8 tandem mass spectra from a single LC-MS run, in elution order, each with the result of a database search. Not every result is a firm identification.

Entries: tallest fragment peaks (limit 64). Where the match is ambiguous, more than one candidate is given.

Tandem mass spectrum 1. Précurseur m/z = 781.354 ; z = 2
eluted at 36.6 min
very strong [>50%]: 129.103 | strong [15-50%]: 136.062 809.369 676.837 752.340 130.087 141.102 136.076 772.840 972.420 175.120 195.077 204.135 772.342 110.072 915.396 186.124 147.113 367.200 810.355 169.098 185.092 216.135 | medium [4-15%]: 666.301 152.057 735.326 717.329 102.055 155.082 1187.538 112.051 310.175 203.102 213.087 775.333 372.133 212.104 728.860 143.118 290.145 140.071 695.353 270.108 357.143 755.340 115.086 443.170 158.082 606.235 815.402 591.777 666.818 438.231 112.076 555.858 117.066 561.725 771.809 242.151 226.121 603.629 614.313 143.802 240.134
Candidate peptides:
* ETGSSK(cam)YPNC(cam)AYK: 0.40
Peaks accounted for:
a1+ 102.055
y1-H2O+ 129.103
y1-NH3+ 130.087
immonium Y 136.076
y1+ 147.113
a2+ 203.102
b2-H2O+ 213.087
b3-H2O+ 270.108
y2+ 310.175
b4-H2O+ 357.143
int(PNC(cam)) 372.133
int(PNC(cam)A) 443.170
y11++ 666.301
y6+ 752.340
precursor-H2O++ 772.342
precursor-NH3++ 772.840
b7+ 810.355
y7+ 915.396
y9+ 1187.538

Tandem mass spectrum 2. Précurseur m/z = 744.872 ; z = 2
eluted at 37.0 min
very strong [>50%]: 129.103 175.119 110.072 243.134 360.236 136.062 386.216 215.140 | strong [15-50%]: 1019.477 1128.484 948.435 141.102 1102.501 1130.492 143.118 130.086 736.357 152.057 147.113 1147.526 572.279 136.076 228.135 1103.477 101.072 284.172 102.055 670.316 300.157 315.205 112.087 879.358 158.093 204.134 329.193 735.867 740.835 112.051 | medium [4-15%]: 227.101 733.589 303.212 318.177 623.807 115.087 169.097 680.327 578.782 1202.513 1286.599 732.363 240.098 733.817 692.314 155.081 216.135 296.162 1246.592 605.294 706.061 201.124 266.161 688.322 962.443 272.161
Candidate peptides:
* LEVQATDREE(cam)NK: 0.25
* LEVQATDRE(cam)ENK: 0.25
Peaks accounted for (first sequence):
immonium Q 101.072
immonium E 102.055
immonium R-NH3 112.087
y1-H2O+ 129.103
y1-NH3+ 130.086
y1+ 147.113
a2+ 215.140
b2+ 243.134
y10++ 623.807
y11++ 688.322
y5+ 732.363
precursor-H2O++ 735.867
precursor-NH3++ 736.357
y7+ 948.435
y8+ 1019.477
y9-NH3+ 1130.492
y9+ 1147.526
y10+ 1246.592

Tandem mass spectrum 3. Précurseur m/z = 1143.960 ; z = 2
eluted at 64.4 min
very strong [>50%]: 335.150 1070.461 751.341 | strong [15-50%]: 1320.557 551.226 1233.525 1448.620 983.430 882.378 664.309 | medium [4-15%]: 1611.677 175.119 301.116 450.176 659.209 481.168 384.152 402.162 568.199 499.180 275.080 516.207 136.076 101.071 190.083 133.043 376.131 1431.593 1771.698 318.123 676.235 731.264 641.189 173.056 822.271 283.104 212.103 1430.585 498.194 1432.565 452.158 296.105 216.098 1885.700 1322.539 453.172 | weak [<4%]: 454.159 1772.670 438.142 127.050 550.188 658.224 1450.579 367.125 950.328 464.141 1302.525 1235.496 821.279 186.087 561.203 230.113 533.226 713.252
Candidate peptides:
* N(deam)GQTNC(cam)YQSYSTMSITDC(cam)R: 0.98
Mods: deamidation on N1, carbamidomethylation on C6 and carbamidomethylation on C18; Share of listed intensity explained: 85%; Species: Bos taurus
Peaks accounted for:
immonium Q 101.071
immonium C(cam) 133.043
immonium Y 136.076
b2+ 173.056
y1+ 175.119
int(GQ) 186.087
int(QT-H2O) 212.103
int(TN) 216.098
int(QT) 230.113
int(NC(cam)) 275.080
b3-H2O+ 283.104
b3+ 301.116
y2-NH3+ 318.123
y2+ 335.150
int(TNC(cam)) 376.131
b4-H2O+ 384.152
b4+ 402.162
int(NC(cam)Y) 438.142
y3+ 450.176
int(C(cam)YQ) 452.158
b5-H2O+ 498.194
b5-NH3+ 499.180
b5+ 516.207
y4+ 551.226
b6-H2O+ 658.224
b6-NH3+ 659.209
y5+ 664.309
b6+ 676.235
y6+ 751.341
b7-NH3+ 822.271
y7+ 882.378
b8-NH3+ 950.328
y8+ 983.430
y9+ 1070.461
y10+ 1233.525
y11+ 1320.557
y12-NH3+ 1431.593
y12+ 1448.620
y13+ 1611.677
y14+ 1771.698

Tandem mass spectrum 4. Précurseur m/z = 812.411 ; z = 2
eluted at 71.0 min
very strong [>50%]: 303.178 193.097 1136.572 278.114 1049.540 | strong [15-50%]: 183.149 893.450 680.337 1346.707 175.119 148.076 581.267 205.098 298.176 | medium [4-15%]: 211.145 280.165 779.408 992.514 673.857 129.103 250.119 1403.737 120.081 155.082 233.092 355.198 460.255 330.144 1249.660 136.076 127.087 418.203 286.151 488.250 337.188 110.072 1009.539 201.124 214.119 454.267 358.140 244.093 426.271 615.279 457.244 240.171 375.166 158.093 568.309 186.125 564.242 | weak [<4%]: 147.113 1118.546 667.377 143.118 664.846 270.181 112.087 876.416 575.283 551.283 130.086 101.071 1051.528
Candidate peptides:
* (cam)-YGPLSGVNVVYDQR: 0.85
Mods: carbamidomethylation on the N-terminus; Share of listed intensity explained: 84%; Species: Homo sapiens
Peaks accounted for:
immonium Q 101.071
immonium R-NH3 112.087
int(GP-CO) 127.087
immonium Y 136.076
int(GP) 155.082
y1-NH3+ 158.093
y1+ 175.119
int(PL-CO) 183.149
int(VN-CO) 186.125
a1+ 193.097
int(LS) 201.124
int(PL) 211.145
int(VN) 214.119
int(DQ) 244.093
a2+ 250.119
b2+ 278.114
int(PLS-H2O) 280.165
y2-NH3+ 286.151
int(PLS) 298.176
y2+ 303.178
int(GPLS) 355.198
b3+ 375.166
y3+ 418.203
int(PLSGV) 454.267
a4+ 460.255
b4+ 488.250
y4-NH3+ 564.242
int(PLSGVN) 568.309
b5+ 575.283
y4+ 581.267
y12-H2O++ 664.846
y12++ 673.857
y5+ 680.337
y6+ 779.408
y7-NH3+ 876.416
y7+ 893.450
y8+ 992.514
y9+ 1049.540
y10+ 1136.572
y11+ 1249.660
y12+ 1346.707
y13+ 1403.737

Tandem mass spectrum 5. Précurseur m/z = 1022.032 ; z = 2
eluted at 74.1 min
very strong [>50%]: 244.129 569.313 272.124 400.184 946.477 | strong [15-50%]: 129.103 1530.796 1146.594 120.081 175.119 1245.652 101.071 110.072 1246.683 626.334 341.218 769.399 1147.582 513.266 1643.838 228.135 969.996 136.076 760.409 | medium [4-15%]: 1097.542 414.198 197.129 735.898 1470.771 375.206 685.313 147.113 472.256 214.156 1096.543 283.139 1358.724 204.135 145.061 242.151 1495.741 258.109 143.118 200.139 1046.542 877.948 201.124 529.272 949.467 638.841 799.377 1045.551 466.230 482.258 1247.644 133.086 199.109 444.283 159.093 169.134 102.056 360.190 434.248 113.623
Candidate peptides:
* (cam)-DVQIGDIVTVGEC(cam)RPLSK: 0.70
Peaks accounted for:
immonium Q 101.071
immonium E 102.056
y1-H2O+ 129.103
a1+ 145.061
y1+ 147.113
int(VQ-CO) 200.139
int(VT) 201.124
int(QI-CO) 214.156
int(VQ) 228.135
int(QI) 242.151
a2+ 244.129
b2+ 272.124
int(VQI) 341.218
b3+ 400.184
int(QIGD) 414.198
y4+ 444.283
b4+ 513.266
b6+ 685.313
y6+ 760.409
y16-NH3++ 877.948
y8+ 946.477
y9+ 1045.551
y10+ 1146.594
y11+ 1245.652
y14+ 1530.796

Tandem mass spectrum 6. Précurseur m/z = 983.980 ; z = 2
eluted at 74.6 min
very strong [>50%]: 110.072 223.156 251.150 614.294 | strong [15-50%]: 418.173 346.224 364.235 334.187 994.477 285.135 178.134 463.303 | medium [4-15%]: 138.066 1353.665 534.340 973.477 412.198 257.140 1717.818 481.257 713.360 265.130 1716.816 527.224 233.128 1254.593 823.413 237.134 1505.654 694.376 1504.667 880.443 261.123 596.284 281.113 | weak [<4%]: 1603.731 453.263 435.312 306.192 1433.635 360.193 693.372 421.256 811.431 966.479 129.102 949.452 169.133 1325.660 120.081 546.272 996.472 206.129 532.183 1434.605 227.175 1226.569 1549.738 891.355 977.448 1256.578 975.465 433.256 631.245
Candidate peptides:
* HIIVAC(cam)EGNPYVPVHFD: 0.99
Mods: carbamidomethylation on C6; Share of listed intensity explained: 87%; Species: Bos taurus; Cleavage: one end was not made by the enzyme
Peaks accounted for:
immonium H 110.072
immonium F 120.081
a2+ 223.156
int(II) 227.175
int(PY-CO) 233.128
int(VH) 237.134
b2+ 251.150
int(HF-CO) 257.140
int(PY) 261.123
y2+ 281.113
int(HF) 285.135
int(PVH) 334.187
b3-H2O+ 346.224
int(PYV) 360.193
b3+ 364.235
y3+ 418.173
int(VPVH) 433.256
b4+ 463.303
int(PVHF) 481.257
b5+ 534.340
b10++ 546.272
y5-H2O+ 596.284
y5+ 614.294
int(PYVPVH) 693.372
b6+ 694.376
y6+ 713.360
b7+ 823.413
b8+ 880.443
a9+ 966.479
y8+ 973.477
precursor-NH3++ 975.465
b9-NH3+ 977.448
b9+ 994.477
b11+ 1254.593
a12+ 1325.660
b12+ 1353.665
y12+ 1433.635
y13+ 1504.667
y14+ 1603.731
y15+ 1716.816
y15+ 13C 1717.818

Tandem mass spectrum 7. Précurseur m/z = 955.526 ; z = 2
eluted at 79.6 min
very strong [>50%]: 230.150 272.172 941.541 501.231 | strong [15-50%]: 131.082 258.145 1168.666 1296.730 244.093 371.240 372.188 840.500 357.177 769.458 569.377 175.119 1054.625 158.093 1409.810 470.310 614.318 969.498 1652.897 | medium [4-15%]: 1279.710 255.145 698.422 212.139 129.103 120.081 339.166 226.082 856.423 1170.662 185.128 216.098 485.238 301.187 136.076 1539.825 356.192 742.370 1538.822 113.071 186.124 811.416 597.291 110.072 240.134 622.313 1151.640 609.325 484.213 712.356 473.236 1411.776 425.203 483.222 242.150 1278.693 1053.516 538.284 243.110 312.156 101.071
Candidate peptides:
* (cam)-TVNELQNLTAAEVVVPR: 0.35
Peaks accounted for:
immonium Q 101.071
a1+ 131.082
y1-NH3+ 158.093
y1+ 175.119
int(NE-CO) 216.098
int(NE-H2O) 226.082
a2+ 230.150
b2-H2O+ 240.134
int(LQ) 242.150
int(QN) 243.110
int(NE) 244.093
y2-NH3+ 255.145
b2+ 258.145
y2+ 272.172
int(NEL-H2O) 339.166
int(LQN) 356.192
int(NEL) 357.177
y3+ 371.240
b3+ 372.188
y4+ 470.310
a4+ 473.236
b4-H2O+ 483.222
int(NELQ) 485.238
b4+ 501.231
y5+ 569.377
b5-NH3+ 597.291
b5+ 614.318
y6+ 698.422
b6+ 742.370
y7+ 769.458
y8+ 840.500
b7+ 856.423
y9+ 941.541
b8+ 969.498
b9-NH3+ 1053.516
y10+ 1054.625
y11-NH3+ 1151.640
y11+ 1168.666
y12-NH3+ 1279.710
y12+ 1296.730
y13+ 1409.810
y15+ 1652.897

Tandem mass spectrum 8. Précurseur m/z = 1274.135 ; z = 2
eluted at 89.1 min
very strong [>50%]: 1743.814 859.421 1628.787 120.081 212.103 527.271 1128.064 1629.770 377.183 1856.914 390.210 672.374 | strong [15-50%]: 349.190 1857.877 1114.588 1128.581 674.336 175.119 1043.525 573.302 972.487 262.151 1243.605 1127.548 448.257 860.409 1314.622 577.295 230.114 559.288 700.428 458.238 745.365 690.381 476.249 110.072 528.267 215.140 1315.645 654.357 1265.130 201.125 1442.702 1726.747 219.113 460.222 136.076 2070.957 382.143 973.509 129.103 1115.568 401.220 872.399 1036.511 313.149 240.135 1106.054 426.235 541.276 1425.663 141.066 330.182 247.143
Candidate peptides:
* GTAFVTLLN(deam)GEQAEAAINAFHQSR as its M+1 isotope: 0.90
Mods: deamidation on N9; Share of listed intensity explained: 67%; Species: Homo sapiens
Peaks accounted for:
immonium H 110.072
immonium F 120.081
b2-H2O+ 141.066
y1+ 175.119
int(VT) 201.125
b3-H2O+ 212.103
int(TL) 215.140
int(AF) 219.113
b3+ 230.114
int(FV) 247.143
y2+ 262.151
a4+ 349.190
b4+ 377.183
y3+ 390.210
a5+ 448.257
b5-H2O+ 458.238
b5+ 476.249
y4+ 527.271
b6-H2O+ 559.288
b6+ 577.295
b7-H2O+ 672.374
y5+ 674.336
b7+ 690.381
y6+ 745.365
y7+ 859.421
y16++ 872.399
y8+ 972.487
y9+ 1043.525
y10+ 1114.588
y11+ 1243.605
precursor-NH3++ 1265.130
y13-NH3+ 1425.663
y13+ 1442.702
y15+ 1628.787
y16-NH3+ 1726.747
y16+ 1743.814
y17+ 1856.914

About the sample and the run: Species listed for the study: Escherichia coli and Homo sapiens. The study presents Orthogonal Organic Phase Separation (OOPS), a method that enriches RNA-binding proteins from the interface of an acid guanidinium-phenol-chloroform extraction, for proteomics. It is applied to human cell lines and E. coli, including UV-crosslinked versus non-crosslinked samples and a cell-cycle arrest model. UV crosslinking of cells, OOPS interface enrichment of RNA-protein complexes, RNase release of proteins, tryptic digestion; nanoLC C18 50 cm, data-dependent top-20 HCD on Q Exactive (HEK293) or Orbitrap Lumos. The sample: strain: HEK-293; material: cells; method: Q Exactive, data-dependent HCD, unlabeled. Proteins were subjected to digestion with trypsin. Precursors were fragmented using HCD.